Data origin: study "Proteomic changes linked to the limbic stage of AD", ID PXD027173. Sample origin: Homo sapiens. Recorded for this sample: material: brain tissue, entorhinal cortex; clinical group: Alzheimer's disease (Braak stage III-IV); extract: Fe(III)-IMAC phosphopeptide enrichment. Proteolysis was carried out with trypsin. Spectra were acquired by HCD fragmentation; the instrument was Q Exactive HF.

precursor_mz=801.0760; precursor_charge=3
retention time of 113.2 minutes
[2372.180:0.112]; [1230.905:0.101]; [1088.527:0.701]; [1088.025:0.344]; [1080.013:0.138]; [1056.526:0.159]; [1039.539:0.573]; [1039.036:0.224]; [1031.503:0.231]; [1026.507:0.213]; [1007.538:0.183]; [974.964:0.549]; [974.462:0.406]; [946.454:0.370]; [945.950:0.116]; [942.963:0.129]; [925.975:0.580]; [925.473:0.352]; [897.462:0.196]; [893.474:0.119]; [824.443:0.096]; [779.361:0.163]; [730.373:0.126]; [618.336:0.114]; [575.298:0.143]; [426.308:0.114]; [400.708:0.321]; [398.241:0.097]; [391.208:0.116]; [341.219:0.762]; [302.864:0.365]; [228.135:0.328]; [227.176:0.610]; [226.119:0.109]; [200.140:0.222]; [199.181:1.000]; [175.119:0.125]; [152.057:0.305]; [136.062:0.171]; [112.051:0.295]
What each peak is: 175.119 [y1+] | 199.181 [a2+] | 200.140 [int. IN-CO] | 226.119 [int. PQ] | 227.176 [b2+] | 228.135 [int. IN] | 341.219 [b3+] | 391.208 [int. GPVH] | 398.241 [int. INLG] | 400.708 [y7++] | 575.298 [y5+] | 730.373 [y14-H3PO4++] | 779.361 [y14++] | 925.473 [y18-H3PO4++] | 925.975 [y18-H3PO4++ iso1] | 945.950 [y17++] | 974.462 [y18++] | 974.964 [y18++ iso1] | 1026.507 [y9+] | 1039.036 [y20-H3PO4++] | 1088.025 [y20++] | 1088.527 [y20++ iso1]
Likeliest peptide: IINLGPVHPGPLS[+79.9663]PEPQPM[+15.9949]GVR
Chance of being right: 90%
Alternative assignments: n/a
Modified residues: phosphorylation on S13 and oxidation on M19; Theoretical neutral mass: 2400.2025 Da; Error: +1.5 ppm; Share of listed intensity explained: 67%; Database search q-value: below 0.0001; Source protein: Type 1 phosphatidylinositol 4,5-bisphosphate 4-phosphatase (PIP4P1, Q86T03); Location: 150-171; Protein's organism: Homo sapiens; Neutral mass: 2400.206 Da